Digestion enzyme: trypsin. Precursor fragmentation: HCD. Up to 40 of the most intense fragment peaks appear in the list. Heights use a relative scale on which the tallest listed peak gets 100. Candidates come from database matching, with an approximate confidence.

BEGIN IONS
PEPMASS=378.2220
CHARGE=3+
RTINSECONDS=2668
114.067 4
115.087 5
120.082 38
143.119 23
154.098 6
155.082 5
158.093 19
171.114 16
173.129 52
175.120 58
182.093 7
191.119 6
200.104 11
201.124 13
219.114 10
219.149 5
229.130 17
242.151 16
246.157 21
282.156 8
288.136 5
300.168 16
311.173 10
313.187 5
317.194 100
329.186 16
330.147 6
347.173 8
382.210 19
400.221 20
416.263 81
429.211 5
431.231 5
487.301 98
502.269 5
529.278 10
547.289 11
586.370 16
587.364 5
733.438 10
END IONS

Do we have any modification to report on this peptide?
Modifications to report: none.

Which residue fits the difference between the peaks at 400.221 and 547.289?
gap=147.068; residue=phenylalanine (F); residue mass=147.068

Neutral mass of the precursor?
1131.644 Da, the result of (m/z minus 1.00728) times 3.

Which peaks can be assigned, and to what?
175.120 y1, 246.157 y2, 317.194 y3, 416.263 y4, 487.301 y5, 586.370 y6, 733.438 y7, 201.124 b2, 329.186 b3, 400.221 b4, 547.289 b5, 158.093 y1-NH3, 229.130 y2-NH3, 300.168 y3-NH3, 311.173 b3-H2O, 382.210 b4-H2O, 529.278 b5-H2O, 173.129 a2, 143.119 VA-CO internal, 171.114 VA internal, 191.119 AF-CO internal, 200.104 QA internal, 219.114 AF internal, 242.151 LQ internal, 313.187 LQA internal, 347.173 QAF internal, 120.082 immonium F

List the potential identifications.
SLQAFVAVAAR
Match confidence: 99%
Other candidates: none found

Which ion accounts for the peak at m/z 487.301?
You are looking at y5 at m/z 487.301, which corresponds to the last 5 residues (AVAAR), charge 1+.

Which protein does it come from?
Interleukin-23 subunit alpha (IL23A, Q9NPF7), residues 168 to 178.